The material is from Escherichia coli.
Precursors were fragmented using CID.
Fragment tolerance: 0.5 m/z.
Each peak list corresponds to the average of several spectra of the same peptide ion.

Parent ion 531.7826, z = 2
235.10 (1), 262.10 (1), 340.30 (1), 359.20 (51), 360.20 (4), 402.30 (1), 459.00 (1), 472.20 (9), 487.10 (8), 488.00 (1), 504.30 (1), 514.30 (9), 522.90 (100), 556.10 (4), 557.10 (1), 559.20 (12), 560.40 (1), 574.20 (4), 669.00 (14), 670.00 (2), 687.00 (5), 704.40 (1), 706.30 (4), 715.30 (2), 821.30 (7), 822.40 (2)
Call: QLDFSLPSR - 99%
Molecular formula: C47H75N13O15
Protein: Threonine--tRNA ligase (thrS, P0A8M3)
Taxon: Escherichia coli
Fragment matches:
* 262.10 = y2
* 359.20 = y3
* 472.20 = y4
* 559.20 = y5
* 706.30 = y6
* 821.30 = y7
* 487.10 = b4-NH3
* 574.20 = b5-NH3
* 522.90 = p-H2O++
* 360.20 = y3 isotope
* 488.00 = b4-NH3 isotope
* 822.40 = y7 isotope